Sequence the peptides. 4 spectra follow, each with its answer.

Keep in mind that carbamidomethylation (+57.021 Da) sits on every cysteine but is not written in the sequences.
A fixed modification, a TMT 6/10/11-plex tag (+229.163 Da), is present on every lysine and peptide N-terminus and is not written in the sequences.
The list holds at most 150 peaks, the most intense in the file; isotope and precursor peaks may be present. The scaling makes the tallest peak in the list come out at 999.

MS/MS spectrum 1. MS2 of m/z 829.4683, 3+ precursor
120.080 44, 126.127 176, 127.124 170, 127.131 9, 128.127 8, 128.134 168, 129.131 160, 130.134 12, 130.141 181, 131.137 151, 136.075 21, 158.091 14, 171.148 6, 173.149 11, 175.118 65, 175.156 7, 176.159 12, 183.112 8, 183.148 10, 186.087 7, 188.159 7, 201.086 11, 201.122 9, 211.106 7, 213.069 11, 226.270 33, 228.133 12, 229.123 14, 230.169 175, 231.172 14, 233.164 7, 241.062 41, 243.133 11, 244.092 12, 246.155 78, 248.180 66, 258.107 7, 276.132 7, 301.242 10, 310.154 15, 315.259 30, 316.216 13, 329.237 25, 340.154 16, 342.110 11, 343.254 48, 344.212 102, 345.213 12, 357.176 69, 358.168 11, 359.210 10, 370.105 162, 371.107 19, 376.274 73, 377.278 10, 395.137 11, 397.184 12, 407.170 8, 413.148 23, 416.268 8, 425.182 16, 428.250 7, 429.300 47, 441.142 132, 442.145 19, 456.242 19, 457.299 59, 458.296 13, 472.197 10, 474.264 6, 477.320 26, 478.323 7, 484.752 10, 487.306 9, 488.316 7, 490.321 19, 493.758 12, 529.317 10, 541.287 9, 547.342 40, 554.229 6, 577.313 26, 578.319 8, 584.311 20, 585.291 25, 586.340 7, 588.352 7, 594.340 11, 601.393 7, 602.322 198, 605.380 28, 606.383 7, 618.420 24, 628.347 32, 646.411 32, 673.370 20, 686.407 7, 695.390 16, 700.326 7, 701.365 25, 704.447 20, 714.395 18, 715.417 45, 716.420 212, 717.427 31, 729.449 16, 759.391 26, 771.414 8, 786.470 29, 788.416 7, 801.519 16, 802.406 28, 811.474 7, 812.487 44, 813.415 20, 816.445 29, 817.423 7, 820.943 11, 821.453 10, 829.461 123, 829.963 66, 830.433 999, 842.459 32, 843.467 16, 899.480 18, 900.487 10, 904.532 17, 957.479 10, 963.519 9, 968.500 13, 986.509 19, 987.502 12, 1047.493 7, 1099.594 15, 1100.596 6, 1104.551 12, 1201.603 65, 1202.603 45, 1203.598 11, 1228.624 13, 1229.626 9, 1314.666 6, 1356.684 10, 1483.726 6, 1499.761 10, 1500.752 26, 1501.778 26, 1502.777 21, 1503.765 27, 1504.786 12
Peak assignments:
* 376.274 = y1
* 477.320 = y2
* 605.380 = y3
* 704.447 = y4
* 359.210 = b1
* 529.317 = b3
* 586.340 = b4
* 714.395 = b5
* 771.414 = b6
* 899.480 = b7
* 986.509 = b8
* 1099.594 = b9
* 1228.624 = b10
* 1356.684 = b11
* 588.352 = y3-17
* 344.212 = y4-17(2+)
* 968.500 = b8-18
* 829.461 = parent(3+)
* 230.169 = tag ion
* 126.127 = tag reporter
* 127.124 = tag reporter
* 127.131 = tag reporter
* 128.127 = tag reporter
* 128.134 = tag reporter
* 129.131 = tag reporter
* 130.134 = tag reporter
* 130.141 = tag reporter
* 131.137 = tag reporter
* 231.172 = tag ion isotope
* 377.278 = y1 isotope
* 478.323 = y2 isotope
* 606.383 = y3 isotope
* 900.487 = b7 isotope
* 1100.596 = b9 isotope
* 1229.626 = b10 isotope
Peptide candidates:
1. EGLGQGQSLEQLEALVQTK | 0.90
Calculated mass: 2485.3794 Da; Order not shown by the fragments: G2-L3, L12-L15

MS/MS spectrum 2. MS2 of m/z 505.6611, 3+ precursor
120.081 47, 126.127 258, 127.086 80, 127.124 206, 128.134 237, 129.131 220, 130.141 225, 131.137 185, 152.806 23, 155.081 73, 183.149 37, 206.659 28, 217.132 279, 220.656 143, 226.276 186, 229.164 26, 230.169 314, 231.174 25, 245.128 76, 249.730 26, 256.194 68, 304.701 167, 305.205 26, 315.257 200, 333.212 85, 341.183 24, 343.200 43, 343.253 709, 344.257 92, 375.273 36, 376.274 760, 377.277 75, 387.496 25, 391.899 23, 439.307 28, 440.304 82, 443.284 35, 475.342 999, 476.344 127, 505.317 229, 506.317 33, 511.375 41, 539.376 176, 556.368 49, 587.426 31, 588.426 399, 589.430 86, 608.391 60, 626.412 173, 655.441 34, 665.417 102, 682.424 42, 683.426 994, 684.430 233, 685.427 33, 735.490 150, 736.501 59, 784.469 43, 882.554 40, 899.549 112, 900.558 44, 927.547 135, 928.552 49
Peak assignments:
* 376.274 = y1
* 475.342 = y2
* 588.426 = y3
* 735.490 = y4
* 343.253 = b1
* 440.304 = b2
* 539.376 = b3
* 683.426 = b5
* 927.547 = b7
* 608.391 = b4-18
* 665.417 = b5-18
* 315.257 = a1
* 511.375 = a3
* 899.549 = a7
* 127.086 = int GP-28
* 155.081 = int GP
* 217.132 = int PF-28
* 245.128 = int PF
* 341.183 = int PVSG
* 120.081 = immonium F
* 230.169 = tag ion
* 126.127 = tag reporter
* 127.124 = tag reporter
* 128.134 = tag reporter
* 129.131 = tag reporter
* 130.141 = tag reporter
* 131.137 = tag reporter
* 231.174 = tag ion isotope
* 344.257 = b1 isotope
* 377.277 = y1 isotope
* 476.344 = y2 isotope
* 589.430 = y3 isotope
* 684.430 = b5 isotope
* 900.558 = a7 isotope
* 928.552 = b7 isotope
Peptide candidates:
1. IPVSGPFLVK | 0.99
Calculated mass: 1513.9638 Da; Order not shown by the fragments: S4-G5

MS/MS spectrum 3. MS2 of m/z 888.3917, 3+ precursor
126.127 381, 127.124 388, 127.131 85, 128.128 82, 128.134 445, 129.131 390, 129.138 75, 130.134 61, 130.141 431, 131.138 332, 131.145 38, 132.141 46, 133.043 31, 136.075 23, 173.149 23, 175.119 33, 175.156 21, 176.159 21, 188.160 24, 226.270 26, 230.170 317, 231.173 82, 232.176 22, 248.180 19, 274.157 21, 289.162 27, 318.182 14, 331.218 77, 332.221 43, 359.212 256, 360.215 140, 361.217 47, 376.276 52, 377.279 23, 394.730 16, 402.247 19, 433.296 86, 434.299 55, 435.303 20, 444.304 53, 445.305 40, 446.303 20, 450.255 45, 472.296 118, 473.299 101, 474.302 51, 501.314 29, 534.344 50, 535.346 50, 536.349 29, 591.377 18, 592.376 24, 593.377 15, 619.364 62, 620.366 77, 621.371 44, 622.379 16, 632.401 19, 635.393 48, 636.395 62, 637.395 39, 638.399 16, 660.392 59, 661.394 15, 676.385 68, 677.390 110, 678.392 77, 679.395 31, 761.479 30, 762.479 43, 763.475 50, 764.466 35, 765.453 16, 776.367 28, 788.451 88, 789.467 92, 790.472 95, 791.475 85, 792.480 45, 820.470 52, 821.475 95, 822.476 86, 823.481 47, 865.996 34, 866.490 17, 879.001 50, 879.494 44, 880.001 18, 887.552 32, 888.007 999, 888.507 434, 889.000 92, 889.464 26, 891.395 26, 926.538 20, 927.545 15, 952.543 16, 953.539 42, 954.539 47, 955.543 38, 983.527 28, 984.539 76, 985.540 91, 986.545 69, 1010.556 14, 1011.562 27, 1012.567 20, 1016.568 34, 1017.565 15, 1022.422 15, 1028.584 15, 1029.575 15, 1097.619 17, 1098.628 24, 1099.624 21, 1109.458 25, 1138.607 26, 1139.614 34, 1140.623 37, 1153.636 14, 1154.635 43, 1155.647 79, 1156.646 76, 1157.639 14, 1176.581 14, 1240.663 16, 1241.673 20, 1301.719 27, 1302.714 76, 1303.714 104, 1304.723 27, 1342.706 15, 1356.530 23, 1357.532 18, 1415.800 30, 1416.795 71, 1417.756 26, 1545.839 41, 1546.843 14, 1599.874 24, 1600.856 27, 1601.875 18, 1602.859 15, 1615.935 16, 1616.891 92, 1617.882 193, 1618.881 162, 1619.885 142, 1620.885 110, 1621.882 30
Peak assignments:
* 175.119 = y1
* 289.162 = y2
* 402.247 = y3
* 501.314 = y4
* 776.367 = y6
* 891.395 = y7
* 1022.422 = y8
* 1109.458 = y9
* 1356.530 = y11
* 450.255 = b2
* 660.392 = b4
* 788.451 = b5
* 1016.568 = b7
* 1176.581 = b8
* 133.043 = immonium C(cam)
* 136.075 = immonium Y
* 230.170 = tag ion
* 126.127 = tag reporter
* 127.124 = tag reporter
* 127.131 = tag reporter
* 128.128 = tag reporter
* 128.134 = tag reporter
* 129.131 = tag reporter
* 129.138 = tag reporter
* 130.134 = tag reporter
* 130.141 = tag reporter
* 131.138 = tag reporter
* 131.145 = tag reporter
* 132.141 = tag reporter isotope
* 231.173 = tag ion isotope
* 232.176 = tag ion 2nd isotope
* 661.394 = b4 isotope
* 1017.565 = b7 isotope
* 1357.532 = y11 isotope
Peptide candidates:
1. YGPIQVECMSCSMDCDVINR | 0.90
Calculated mass: 2662.1521 Da; Order not shown by the fragments: Y1-G2, P3-I4, V6-E7, S10-C11, C15-D16

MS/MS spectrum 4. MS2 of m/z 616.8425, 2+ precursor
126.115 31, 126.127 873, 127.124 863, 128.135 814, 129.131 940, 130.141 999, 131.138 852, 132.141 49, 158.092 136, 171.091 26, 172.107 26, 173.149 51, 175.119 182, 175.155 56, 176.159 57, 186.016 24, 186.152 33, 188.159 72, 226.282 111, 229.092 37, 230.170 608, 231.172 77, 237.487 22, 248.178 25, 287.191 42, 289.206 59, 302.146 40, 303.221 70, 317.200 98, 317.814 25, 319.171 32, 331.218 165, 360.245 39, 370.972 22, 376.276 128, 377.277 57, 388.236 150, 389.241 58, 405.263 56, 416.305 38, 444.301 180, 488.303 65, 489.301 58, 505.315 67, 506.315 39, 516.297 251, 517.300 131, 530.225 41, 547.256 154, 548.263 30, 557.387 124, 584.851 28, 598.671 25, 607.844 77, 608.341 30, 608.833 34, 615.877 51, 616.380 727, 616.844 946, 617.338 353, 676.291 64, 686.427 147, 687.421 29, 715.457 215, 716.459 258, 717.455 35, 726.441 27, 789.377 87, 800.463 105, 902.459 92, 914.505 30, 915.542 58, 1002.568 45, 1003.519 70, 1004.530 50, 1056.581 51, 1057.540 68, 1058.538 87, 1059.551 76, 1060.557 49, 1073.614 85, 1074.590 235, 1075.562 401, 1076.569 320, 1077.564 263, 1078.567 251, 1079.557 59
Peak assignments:
* 175.119 = y1
* 319.171 = y3
* 547.256 = y5
* 676.291 = y6
* 789.377 = y7
* 902.459 = y8
* 331.218 = b1
* 444.301 = b2
* 557.387 = b3
* 686.427 = b4
* 800.463 = b5
* 914.505 = b6
* 158.092 = y1-17
* 302.146 = y3-17
* 530.225 = y5-17
* 303.221 = a1
* 416.305 = a2
* 607.844 = parent-18(2+)
* 616.844 = parent(2+)
* 230.170 = tag ion
* 126.115 = tag reporter
* 126.127 = tag reporter
* 127.124 = tag reporter
* 128.135 = tag reporter
* 129.131 = tag reporter
* 130.141 = tag reporter
* 131.138 = tag reporter
* 132.141 = tag reporter isotope
* 231.172 = tag ion isotope
* 548.263 = y5 isotope
* 608.341 = parent-18(2+) isotope
Peptide candidates:
1. TILENNSGR | 0.99
Calculated mass: 1231.6724 Da; Order not shown by the fragments: S7-G8

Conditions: Biological source: Homo sapiens. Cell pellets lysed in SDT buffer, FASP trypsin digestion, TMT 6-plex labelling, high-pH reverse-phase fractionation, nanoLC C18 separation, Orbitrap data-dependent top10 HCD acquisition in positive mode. Sample details: strain: SaOS-2; material: osteosarcoma cells; tmt mix: MST4 overexpression and empty vector control, three replicates each. Protease for the digest: trypsin. Note that the data were acquired on Orbitrap Fusion with HCD fragmentation.